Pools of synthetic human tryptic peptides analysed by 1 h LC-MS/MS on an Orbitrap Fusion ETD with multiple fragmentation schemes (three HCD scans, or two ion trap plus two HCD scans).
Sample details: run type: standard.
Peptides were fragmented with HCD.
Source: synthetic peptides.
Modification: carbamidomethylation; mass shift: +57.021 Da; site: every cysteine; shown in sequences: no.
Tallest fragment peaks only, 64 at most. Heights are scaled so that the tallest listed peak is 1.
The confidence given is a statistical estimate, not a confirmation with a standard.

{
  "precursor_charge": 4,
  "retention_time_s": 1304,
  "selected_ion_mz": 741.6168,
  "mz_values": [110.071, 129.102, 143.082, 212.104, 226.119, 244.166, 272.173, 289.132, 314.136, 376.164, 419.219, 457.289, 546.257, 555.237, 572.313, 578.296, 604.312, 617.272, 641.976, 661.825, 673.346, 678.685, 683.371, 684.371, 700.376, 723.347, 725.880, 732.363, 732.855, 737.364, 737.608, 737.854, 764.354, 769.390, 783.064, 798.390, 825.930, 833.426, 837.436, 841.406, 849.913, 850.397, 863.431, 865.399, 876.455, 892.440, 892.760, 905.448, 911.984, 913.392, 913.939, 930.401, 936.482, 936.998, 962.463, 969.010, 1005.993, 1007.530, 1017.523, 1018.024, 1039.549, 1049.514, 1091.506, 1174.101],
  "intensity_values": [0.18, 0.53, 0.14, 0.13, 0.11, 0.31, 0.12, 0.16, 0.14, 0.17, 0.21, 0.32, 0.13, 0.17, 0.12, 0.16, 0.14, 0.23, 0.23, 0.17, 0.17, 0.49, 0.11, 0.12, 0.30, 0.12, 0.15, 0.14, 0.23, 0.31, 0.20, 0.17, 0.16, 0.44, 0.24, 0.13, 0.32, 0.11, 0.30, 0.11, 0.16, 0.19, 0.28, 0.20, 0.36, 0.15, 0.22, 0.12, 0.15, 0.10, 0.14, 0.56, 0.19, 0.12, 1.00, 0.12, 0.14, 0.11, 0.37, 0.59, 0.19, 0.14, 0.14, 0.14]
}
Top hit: KCSPGSPTDPNATLSKDEAAVHQDGKPR [very strong, 99%]
Calculated monoisotopic mass: 2962.4203 Da
Explained intensity: 54%
Backbone bonds with an ion: 18 of 27
Peaks accounted for: imm(H) 110.071; int AA 143.082; int PN 212.104; y2 272.173; b2 289.132; int PTD 314.136; b3 376.164; y7++ 419.219; y4 457.289; y5 572.313; y11++ 604.312; b6 617.272; y12++ 661.825; y19+++ 678.685; y6 700.376; y13++ 725.880; prec-NH3++++ 737.364; y14++ 769.390; y22+++ 783.064; y15++ 825.930; y7 837.436; y25+++ 863.431; y16++ 876.455; y26+++ 892.440; y17++ 911.984; b9 930.401; y18++ 969.010; y9 1007.530; y19++ 1017.523; y19++ M+1 1018.024; y22++ 1174.101